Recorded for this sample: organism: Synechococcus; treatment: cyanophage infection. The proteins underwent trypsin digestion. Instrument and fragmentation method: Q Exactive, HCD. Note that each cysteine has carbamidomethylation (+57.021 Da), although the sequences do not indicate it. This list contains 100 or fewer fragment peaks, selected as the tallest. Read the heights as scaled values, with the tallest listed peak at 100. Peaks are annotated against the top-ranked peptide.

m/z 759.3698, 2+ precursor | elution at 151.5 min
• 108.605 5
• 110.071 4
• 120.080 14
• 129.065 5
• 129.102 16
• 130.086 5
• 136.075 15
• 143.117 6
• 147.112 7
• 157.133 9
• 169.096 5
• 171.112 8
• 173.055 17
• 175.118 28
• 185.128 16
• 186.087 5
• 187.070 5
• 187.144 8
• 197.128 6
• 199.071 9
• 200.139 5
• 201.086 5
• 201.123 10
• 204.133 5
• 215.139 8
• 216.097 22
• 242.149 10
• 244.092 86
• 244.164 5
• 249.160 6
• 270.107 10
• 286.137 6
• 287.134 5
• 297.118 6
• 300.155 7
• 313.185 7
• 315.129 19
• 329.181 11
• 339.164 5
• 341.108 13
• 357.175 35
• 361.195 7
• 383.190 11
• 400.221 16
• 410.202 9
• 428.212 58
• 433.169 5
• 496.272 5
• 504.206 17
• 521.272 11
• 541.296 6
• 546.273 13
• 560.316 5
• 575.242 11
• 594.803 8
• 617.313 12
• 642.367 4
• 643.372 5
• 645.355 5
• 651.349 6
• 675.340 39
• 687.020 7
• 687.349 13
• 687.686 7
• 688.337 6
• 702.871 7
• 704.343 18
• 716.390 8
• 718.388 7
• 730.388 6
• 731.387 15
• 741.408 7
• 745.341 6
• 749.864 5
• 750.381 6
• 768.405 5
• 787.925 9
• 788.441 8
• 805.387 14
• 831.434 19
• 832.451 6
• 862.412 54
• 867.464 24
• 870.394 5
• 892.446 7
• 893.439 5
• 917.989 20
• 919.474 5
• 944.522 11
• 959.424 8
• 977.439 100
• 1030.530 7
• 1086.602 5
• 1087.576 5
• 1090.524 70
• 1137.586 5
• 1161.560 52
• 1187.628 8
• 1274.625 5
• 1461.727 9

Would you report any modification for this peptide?
Nope.

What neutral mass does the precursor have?
1516.725 Da [(m/z − 1.00728) × 2].

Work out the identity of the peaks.
m/z 175.118: y1 +R
m/z 361.195: y2 +W
m/z 546.273: y4 +GQ
m/z 617.313: y5 +A
m/z 704.343: y6 +S
m/z 805.387: y7 +T
m/z 862.412: y8 +G
m/z 977.439: y9 +D
m/z 1090.524: y10 +I
m/z 1161.560: y11 +A
m/z 173.055: b2 +DG
m/z 244.092: b3 +A
m/z 357.175: b4 +L
m/z 428.212: b5 +A
m/z 541.296: b6 +I
m/z 959.424: y9-H2O
m/z 339.164: b4-H2O
m/z 410.202: b5-H2O
m/z 216.097: a3
m/z 329.181: a4
m/z 129.065: int GA
m/z 157.133: int AL-CO
m/z 185.128: int AL
m/z 186.087: int GQ
m/z 242.149: int GAL
m/z 286.137: int IDG
m/z 300.155: int AID
m/z 313.185: int GALA

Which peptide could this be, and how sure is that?
  DGALAIDGTSAGQWR 99%

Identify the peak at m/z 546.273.
The ion observed at m/z 546.273 is y4. It represents the last 4 residues (GQWR), charge 1+.